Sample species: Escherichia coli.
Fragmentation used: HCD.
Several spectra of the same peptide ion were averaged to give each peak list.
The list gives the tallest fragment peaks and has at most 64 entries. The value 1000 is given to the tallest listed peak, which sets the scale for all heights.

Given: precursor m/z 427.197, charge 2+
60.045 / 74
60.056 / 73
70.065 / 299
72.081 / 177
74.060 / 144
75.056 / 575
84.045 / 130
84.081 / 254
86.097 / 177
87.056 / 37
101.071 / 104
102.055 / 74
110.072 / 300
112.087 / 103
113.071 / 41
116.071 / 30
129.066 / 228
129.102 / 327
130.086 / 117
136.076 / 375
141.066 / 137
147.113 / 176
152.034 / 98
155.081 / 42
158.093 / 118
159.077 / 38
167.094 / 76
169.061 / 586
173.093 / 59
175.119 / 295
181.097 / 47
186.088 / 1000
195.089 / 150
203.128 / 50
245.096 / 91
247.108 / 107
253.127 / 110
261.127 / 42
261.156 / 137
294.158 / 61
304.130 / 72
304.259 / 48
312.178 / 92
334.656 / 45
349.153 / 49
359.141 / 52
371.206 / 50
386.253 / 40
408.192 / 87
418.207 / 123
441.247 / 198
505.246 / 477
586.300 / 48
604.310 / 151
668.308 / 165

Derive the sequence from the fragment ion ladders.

Precursor: m/z 427.197; charge: 2+; neutral mass: 852.379 Da.

y ions read from the C-terminal end; the starting point is water plus a proton (19.018):
y1 147.113: +128.095 = K
y2 261.156: +114.043 = N
y3 408.192: +147.036 = M(+15.99)
y4 505.246: +97.054 = P
y5 668.308: +163.062 = Y
MH+ exceeds the last y ion by 185.08, corresponding to tentatively A + N, or G + Q, order unknown

Series: b; read from: N-terminus; start: a proton (1.007):
b2 186.088: +185.081 = tentatively A + N, or G + Q, order unknown
b3 349.153: +163.065 = Y

Sequence with mass gaps: [185.081]YPM(ox)NK.

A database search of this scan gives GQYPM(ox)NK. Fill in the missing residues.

GQ accounts for the 185.081 gap (calc. 185.080).
Peptide mass: 852.380 Da (calculated).

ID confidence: high, 99%
Peak labels: y(1) 147.113, y(2) 261.156, y(3) 408.192, y(4) 505.246, y(4)++ 253.127, y(5) 668.308, y(5)++ 334.656, b(2) 186.088, b(3) 349.153, y(1)-H2O 129.102, y(1)-NH3 130.086, y(4)-CH4SO 441.247, y(5)-CH4SO 604.310, b(2)-NH3 169.061, a(2) 158.093, internal-PM(ox) 245.096, internal-YP 261.127, internal-PM(ox)N 359.141, imm(P) 70.065, imm(Q-NH3) 84.045, imm(K-NH3) 84.081, imm(N) 87.056, imm(Q) 101.071, imm(Y) 136.076